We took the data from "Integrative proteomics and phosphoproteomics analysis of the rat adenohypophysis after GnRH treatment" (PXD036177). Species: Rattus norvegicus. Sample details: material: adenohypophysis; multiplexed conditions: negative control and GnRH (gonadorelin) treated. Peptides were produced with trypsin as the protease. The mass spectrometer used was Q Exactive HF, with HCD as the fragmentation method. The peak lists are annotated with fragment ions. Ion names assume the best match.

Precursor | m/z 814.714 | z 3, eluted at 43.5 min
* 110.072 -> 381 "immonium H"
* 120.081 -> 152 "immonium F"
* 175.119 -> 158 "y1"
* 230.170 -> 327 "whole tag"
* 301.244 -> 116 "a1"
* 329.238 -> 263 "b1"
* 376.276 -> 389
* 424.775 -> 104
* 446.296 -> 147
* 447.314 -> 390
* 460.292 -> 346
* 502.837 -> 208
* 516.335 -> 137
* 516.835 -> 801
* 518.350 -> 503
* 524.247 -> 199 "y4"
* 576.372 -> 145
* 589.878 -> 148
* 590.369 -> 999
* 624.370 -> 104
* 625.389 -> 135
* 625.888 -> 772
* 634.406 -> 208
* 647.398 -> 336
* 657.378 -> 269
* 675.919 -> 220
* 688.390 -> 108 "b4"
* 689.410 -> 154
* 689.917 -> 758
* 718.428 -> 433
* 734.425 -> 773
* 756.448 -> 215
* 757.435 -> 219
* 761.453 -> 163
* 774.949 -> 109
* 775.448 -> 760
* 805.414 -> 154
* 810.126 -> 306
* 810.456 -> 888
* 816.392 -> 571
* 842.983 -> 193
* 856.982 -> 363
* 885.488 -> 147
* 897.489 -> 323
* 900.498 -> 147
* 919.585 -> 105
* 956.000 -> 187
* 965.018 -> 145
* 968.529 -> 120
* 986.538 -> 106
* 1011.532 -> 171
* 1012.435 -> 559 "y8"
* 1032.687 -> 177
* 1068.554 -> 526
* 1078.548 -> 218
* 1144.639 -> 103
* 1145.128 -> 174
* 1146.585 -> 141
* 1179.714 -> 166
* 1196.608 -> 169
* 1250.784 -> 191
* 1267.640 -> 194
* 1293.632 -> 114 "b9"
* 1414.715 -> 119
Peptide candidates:
1. (tmt)-VPFDSEQNFHPEFDGYER: good, 90%
Mods: a TMT 6/10/11-plex tag on the N-terminus
Chemical formula: C108[13C]4H153N26[15N]O35
Theoretical neutral mass: 2441.1127 Da
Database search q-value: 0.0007
Species: Rattus norvegicus
Precursor neutral mass: 2441.120 Da
Order not fixed by the main ion series: P2-D4, S5-F9, P11-D14, G15-E17